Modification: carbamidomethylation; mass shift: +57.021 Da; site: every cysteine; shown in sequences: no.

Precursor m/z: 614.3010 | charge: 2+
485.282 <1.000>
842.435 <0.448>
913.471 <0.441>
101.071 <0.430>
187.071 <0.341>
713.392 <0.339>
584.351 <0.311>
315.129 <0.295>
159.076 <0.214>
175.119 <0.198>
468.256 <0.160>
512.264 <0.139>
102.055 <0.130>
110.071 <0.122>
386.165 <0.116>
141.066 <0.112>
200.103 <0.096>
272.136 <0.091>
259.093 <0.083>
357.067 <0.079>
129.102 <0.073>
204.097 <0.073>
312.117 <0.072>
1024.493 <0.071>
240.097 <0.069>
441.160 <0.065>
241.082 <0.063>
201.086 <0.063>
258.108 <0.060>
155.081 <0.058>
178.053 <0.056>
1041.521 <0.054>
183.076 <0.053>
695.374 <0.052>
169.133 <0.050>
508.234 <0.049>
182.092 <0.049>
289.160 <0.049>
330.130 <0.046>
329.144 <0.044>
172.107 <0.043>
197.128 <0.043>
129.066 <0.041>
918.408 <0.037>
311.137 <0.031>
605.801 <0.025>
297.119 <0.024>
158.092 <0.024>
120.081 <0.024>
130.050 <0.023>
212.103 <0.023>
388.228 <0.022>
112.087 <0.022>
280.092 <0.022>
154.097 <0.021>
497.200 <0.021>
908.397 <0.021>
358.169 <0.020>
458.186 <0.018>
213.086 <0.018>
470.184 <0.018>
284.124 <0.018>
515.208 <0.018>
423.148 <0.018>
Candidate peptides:
1) GEQAEEVPVNR	99%
Molecular formula: C50H82N16O20 | Precursor mass error: -1.4 ppm | Explained intensity: 83% | From protein: Serine protease 56 (PRSS56, P0CW18) | Residues: 166-176 | Species: Homo sapiens | Residues the ladder does not order: G1-E2
Peak annotations: y1 175.119, y2 289.160, y3 388.228, y4 485.282, y5 584.351, y6 713.392, y7 842.435, y8 913.471, y9 1041.521, b2 187.071, b3 315.129, b4 386.165, b5 515.208, y1-NH3 158.092, y2-NH3 272.136, y4-NH3 468.256, y9-H2O²⁺ 512.264, b3-H2O 297.119, b5-H2O 497.200, a2 159.076, a4 358.169, internal VP-CO 169.133, internal QA-CO 172.107, internal AE-H2O 183.076, internal VP 197.128, internal QA 200.103, internal AE 201.086, internal EQ-H2O 240.097, internal EE-H2O 241.082, internal EQ 258.108, internal EE 259.093, internal AEE-H2O 312.117, internal EQA 329.144, internal AEE 330.130, internal EQAE 458.186, immonium Q 101.071, immonium E 102.055, immonium R-NH3 112.087

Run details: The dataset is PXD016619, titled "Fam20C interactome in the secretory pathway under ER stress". The sample was prepared from Homo sapiens. The study asks how the secretory pathway kinase Fam20C acts during ER stress. HepG2 cells expressing FLAG-tagged Fam20C were treated with DMSO or thapsigargin, and Fam20C-interacting proteins were immunoprecipitated and identified by LC-MS/MS. PDI immunoprecipitates were also analysed to map phosphorylation sites. Recorded for this sample: strain: HepG2; material: cells; genotype: FLAG-tagged Fam20C overexpression; extract: anti-FLAG immunoprecipitation, in-gel digest. The protease used was trypsin. Measured on Q Exactive (HCD).